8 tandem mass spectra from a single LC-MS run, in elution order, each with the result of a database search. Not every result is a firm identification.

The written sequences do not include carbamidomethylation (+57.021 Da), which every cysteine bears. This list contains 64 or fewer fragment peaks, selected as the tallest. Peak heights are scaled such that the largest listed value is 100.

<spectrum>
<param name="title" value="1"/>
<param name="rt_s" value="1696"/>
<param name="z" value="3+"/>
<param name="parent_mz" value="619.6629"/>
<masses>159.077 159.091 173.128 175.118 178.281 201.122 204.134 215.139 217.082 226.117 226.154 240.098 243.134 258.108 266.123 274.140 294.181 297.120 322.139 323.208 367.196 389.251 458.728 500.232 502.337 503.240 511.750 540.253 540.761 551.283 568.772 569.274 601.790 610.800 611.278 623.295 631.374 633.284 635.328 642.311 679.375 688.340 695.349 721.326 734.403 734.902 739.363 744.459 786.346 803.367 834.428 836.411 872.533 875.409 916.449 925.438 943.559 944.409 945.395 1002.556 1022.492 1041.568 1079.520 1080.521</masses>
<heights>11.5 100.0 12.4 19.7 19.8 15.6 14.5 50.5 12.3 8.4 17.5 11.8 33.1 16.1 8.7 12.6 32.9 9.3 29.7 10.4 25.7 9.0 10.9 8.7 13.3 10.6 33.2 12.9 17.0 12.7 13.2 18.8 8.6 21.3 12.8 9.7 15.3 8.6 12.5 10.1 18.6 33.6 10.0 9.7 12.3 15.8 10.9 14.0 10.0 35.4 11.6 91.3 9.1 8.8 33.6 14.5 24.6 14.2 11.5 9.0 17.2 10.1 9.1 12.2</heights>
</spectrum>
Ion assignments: none
ID: not identified

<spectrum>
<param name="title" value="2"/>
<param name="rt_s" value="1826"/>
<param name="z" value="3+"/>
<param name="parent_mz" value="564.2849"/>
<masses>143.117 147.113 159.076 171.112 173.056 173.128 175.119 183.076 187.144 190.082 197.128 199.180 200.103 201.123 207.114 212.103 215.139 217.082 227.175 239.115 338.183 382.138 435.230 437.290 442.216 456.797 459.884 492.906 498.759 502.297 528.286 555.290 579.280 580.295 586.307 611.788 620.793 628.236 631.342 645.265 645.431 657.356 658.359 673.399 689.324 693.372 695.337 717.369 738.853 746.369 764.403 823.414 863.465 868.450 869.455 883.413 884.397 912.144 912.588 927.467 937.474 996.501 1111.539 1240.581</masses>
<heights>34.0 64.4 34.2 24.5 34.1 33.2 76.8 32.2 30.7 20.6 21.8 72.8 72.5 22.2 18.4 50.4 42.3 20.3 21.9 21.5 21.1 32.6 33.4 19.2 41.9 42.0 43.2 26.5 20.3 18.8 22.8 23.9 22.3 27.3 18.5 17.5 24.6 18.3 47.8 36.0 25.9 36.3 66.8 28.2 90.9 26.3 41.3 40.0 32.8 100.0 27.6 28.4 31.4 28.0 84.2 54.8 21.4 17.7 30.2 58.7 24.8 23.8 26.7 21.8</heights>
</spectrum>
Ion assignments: none
ID: unidentified

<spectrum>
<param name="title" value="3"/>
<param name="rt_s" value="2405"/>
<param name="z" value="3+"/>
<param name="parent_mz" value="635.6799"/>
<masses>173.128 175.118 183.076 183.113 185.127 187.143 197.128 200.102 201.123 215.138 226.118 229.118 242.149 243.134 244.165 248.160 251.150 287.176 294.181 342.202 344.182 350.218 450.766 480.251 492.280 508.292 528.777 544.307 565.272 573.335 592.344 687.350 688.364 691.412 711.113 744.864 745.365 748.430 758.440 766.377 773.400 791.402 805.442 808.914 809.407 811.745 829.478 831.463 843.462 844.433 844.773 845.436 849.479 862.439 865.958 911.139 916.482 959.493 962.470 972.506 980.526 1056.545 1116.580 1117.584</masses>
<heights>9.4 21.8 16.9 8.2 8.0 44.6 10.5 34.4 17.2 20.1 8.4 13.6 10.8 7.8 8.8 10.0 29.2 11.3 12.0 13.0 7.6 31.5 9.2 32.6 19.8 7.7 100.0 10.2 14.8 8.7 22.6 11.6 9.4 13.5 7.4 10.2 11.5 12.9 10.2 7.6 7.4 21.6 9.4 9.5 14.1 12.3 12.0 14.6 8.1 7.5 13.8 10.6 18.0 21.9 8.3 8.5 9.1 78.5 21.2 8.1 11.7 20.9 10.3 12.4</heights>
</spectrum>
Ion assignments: y2 +PK (244.165); y5 +VSN (544.307); y7 +TI (758.440); y8 +A (829.478); b11 (962.470); b8-18 (687.350); b8-18^2+ (344.182)
ID: GTHPVGVGAEGIATIVSNPK at M+1
Conf.: moderate, 75%

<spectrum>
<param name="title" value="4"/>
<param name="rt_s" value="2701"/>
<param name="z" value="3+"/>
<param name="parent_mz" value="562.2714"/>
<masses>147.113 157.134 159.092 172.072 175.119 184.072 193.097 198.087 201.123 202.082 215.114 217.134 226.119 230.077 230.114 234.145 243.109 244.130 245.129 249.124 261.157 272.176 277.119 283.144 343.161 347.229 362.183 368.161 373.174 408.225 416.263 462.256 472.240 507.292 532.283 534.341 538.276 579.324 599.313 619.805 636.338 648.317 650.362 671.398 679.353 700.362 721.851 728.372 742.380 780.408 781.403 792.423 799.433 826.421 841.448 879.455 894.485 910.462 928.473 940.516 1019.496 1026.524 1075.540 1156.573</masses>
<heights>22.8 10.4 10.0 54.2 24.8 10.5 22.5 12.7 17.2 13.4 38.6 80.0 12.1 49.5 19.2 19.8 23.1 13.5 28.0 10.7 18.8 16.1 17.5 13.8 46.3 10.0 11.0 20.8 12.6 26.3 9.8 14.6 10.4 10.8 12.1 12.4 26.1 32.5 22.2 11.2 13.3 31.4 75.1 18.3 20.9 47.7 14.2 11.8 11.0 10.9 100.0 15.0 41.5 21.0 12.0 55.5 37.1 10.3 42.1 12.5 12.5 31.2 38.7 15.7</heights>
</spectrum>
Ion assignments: y1 +K (147.113); y2 +S (234.145); y3 +I (347.229); y4 +D (462.256); y5 +H (599.313); y6 +T (700.362); y7 +V (799.433); y8 +E (928.473); y9 +F (1075.540); y9^2+ (538.276); y10^2+ +Y (619.805); y11^2+ +G (648.317); y12^2+ +F (721.851); b3 +GGG (172.072); b4 +A (243.109); y8-18 (910.462); a4 (215.114); FGY internal (368.161)
ID: GGGAFGYFEVTHDISK
Conf.: high, 85%

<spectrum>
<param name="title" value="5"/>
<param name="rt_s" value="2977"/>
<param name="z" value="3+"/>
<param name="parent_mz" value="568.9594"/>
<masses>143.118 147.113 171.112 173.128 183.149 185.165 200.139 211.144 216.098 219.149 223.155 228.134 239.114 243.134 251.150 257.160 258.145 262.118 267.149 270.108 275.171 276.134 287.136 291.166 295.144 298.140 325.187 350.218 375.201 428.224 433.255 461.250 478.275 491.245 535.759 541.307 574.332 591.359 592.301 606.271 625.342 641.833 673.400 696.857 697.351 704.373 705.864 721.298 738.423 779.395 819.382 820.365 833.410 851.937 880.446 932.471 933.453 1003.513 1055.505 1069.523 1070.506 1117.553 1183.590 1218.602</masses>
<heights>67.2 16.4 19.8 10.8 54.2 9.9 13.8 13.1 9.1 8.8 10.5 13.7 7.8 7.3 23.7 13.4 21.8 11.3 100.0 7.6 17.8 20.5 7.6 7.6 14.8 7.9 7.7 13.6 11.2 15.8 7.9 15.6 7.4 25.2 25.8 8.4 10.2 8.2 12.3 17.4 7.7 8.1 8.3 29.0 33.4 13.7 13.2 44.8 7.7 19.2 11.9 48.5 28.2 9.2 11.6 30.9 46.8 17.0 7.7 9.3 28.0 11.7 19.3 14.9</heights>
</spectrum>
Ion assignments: y1 +K (147.113); y3 +SG (291.166); y4 +H (428.224); y5 +L (541.307); y6 +Y (704.373); y7 +E (833.410); y8 +V (932.471); y9 +A (1003.513); b2 +GL (171.112); a2 (143.118); a3 (258.145); p^2+ (851.937)
ID: GLDSIVDAVEYLHSGK at M+2
Conf.: very high, 99%

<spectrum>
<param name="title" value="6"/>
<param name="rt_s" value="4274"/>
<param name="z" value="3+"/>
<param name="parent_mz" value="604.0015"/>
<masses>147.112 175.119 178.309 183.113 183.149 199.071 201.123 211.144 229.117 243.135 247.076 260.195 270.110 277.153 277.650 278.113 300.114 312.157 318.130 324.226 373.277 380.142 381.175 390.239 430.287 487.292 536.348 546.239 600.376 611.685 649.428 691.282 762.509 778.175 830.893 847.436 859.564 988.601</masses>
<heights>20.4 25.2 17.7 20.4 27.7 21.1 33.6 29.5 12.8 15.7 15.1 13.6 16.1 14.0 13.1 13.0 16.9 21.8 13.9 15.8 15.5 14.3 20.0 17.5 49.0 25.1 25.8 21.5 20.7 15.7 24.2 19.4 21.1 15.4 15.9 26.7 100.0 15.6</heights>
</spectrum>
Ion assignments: y1 +K (147.112); y2 +L (260.195); y3 +L (373.277); y4 +Y (536.348); y5 +L (649.428); y6 +L (762.509); y7 +P (859.564); y7^2+ (430.287); y8 +E (988.601); b2 +EV (229.117); b5 +TSQ[+0.9840] (546.239); b3-18 (312.157); b6-18 (691.282); a2 (201.123); PL-28 internal (183.149); PL internal (211.144); YL internal (277.153); TSQ[+0.9840] internal (318.130); PLL internal (324.226); SQ[+0.9840]Y internal (380.142); LLY internal (390.239); PLLY internal (487.292); PLLYL internal (600.376)
ID: EVTSQ[+0.9840]YLEPLLYLLK
Conf.: high, 90%

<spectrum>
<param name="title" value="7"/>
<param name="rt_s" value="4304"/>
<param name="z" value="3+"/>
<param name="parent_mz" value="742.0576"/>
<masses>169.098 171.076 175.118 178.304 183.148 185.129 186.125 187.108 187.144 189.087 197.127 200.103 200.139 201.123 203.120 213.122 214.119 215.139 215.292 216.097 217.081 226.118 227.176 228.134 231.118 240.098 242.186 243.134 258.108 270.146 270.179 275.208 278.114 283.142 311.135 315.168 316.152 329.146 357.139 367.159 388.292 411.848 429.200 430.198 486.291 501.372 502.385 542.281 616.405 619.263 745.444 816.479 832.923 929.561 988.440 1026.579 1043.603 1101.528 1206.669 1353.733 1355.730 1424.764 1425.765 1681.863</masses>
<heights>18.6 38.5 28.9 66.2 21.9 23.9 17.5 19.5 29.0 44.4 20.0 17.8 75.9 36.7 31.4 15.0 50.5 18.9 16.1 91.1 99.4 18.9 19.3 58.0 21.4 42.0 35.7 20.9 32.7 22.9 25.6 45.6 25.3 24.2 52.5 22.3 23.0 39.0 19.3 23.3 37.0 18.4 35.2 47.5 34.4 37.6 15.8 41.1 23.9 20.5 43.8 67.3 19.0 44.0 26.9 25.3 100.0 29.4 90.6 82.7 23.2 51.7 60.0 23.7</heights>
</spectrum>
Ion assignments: y2 +KK (275.208); y3 +L (388.292); y4 +I (501.372); y5 +D (616.405); y6 +E (745.444); y7 +A (816.479); y8 +L (929.561); y9 +N (1043.603); y10 +Y (1206.669); y11 +F (1353.733); y12 +A (1424.764); y14 +EQ (1681.863); b2 +TN[+0.9840] (217.081); b3 +V (316.152); b4 +N (430.198); y9-17 (1026.579); y14-17^2+ (832.923); a2 (189.087); N[+0.9840]VN internal (329.146); LAED internal (429.200); y12 isotope (1425.765)
ID: TN[+0.9840]VNIEQAFYNLAEDILKK
Conf.: low, 40%
Competing matches: TNVN[+0.9840]IEQAFYNLAEDILKK (very low, 30%); TNVNIEQAFYNLAEDILKK at M+1 (very low, 25%)

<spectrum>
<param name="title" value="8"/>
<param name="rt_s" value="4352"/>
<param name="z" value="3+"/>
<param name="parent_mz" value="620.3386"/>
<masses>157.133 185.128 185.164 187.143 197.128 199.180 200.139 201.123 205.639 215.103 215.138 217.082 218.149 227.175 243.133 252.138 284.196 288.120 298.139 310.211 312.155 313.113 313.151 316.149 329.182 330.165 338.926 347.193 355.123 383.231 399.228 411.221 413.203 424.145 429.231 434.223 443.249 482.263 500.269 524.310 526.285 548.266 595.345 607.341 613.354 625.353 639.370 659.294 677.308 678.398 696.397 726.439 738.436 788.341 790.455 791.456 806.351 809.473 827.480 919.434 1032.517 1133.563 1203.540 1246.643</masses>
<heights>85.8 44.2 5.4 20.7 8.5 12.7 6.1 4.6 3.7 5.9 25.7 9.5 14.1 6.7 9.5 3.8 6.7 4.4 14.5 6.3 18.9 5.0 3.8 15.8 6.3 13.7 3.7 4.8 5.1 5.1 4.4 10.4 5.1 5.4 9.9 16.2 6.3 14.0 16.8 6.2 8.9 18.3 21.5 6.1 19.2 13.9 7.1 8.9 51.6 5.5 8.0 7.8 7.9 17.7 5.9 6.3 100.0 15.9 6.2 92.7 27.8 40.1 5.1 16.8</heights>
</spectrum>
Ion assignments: none
ID: unidentified

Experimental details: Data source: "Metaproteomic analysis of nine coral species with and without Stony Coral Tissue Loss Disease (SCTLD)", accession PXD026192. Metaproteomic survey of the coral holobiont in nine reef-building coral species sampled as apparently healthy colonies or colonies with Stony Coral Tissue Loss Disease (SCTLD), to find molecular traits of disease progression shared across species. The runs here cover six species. Conditions of this sample: organism: Dichocoenia stokesii; material: coral nubbin (tissue with skeleton). The enzyme used for digestion was trypsin. Recorded on Orbitrap Fusion Lumos.